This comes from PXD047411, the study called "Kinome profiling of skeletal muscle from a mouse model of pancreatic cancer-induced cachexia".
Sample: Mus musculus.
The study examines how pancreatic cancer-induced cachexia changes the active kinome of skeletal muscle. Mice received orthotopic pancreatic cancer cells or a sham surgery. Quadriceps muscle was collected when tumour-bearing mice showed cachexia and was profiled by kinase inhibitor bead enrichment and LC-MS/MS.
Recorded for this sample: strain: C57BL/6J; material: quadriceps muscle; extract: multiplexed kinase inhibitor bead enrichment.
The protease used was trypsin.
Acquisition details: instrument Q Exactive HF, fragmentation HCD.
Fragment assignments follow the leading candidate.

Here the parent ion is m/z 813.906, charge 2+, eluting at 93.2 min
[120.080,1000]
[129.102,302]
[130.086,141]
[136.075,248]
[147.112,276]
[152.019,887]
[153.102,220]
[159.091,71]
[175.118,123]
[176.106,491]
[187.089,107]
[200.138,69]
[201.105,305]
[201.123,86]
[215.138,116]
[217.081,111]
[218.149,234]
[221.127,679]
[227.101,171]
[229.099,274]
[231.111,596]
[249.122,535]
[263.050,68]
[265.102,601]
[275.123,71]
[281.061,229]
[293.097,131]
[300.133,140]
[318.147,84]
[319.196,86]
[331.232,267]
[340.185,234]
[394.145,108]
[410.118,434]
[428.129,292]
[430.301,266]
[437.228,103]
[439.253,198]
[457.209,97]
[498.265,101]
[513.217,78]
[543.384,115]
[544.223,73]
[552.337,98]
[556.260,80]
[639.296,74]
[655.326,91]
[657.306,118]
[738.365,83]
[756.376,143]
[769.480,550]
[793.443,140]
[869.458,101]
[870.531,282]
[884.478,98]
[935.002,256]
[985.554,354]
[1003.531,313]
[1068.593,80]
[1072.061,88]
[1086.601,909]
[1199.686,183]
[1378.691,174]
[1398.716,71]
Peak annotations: y1 (147.112); y2 (218.149); y3 (319.196); y7 (793.443); y12 (1398.716); b2 (229.099); b4 (457.209); y1-H2O (129.102); y1-NH3 (130.086); y2-H2O (200.138); y2-NH3 (201.123); y13-H2O++ (756.376); a2 (201.105); Imm-F (120.080); Imm-Y (136.075)
Best candidate: PMLDFETPTYITAK (prob. 85%)
Modifications: none | Elemental formula: C75H115N15O23S | Calculated mass: 1625.8011 Da | Bond coverage: 6 of 13 | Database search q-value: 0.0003 | Observed mass: 1625.797 Da | Order not shown by the fragments: P1-M2, L3-D4, F5-T7, P8-I11